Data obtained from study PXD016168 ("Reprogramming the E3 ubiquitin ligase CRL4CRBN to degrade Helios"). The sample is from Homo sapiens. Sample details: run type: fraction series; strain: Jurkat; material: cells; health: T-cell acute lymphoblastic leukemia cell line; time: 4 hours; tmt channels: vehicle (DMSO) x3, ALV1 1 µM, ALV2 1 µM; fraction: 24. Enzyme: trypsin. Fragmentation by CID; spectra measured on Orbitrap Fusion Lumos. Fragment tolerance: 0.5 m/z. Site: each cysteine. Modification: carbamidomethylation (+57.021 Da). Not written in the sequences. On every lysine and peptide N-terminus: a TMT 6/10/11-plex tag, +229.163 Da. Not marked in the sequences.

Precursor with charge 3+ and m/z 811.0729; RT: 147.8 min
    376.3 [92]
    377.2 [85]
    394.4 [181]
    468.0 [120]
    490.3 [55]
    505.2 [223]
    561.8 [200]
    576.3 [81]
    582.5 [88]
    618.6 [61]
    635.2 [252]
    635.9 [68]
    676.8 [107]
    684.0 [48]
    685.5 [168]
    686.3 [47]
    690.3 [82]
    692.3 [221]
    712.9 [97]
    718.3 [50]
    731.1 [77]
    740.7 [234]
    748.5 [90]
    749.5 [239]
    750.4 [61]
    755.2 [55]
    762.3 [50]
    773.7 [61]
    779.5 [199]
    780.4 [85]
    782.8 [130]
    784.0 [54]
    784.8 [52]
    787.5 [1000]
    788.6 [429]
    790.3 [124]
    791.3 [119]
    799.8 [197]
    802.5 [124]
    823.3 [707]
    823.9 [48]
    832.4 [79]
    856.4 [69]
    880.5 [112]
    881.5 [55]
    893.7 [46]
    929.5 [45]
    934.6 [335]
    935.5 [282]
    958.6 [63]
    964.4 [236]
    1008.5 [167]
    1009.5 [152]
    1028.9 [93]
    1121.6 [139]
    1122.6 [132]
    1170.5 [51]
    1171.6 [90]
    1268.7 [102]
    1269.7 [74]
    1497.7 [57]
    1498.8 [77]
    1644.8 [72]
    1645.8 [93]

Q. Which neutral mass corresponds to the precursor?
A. Subtract 1.00728 from the m/z and multiply the result by 3: 2430.197 Da.

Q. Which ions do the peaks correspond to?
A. 376.3: y1, 394.4: y5^2, 468.0: y6^2, 576.3: y3, 582.5: y8^2, 635.2: b8^2, 685.5: b9^2, 749.5: b4 or b10^2, 787.5: y5, 788.6: y5 iso1, 823.3: b11^2, 880.5: b5, 881.5: b5 iso1, 934.6: y6, 964.4: b14^2, 1008.5: b6, 1121.6: b7, 1268.7: b8, 1269.7: b8 iso1, 1497.7: b10, 1644.8: b11

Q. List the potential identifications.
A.
* EDFQMQLM(ox)TQFPNAEK: firm

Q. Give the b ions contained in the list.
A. b5, b6, b7, b8, b9, b10, b11 and b14.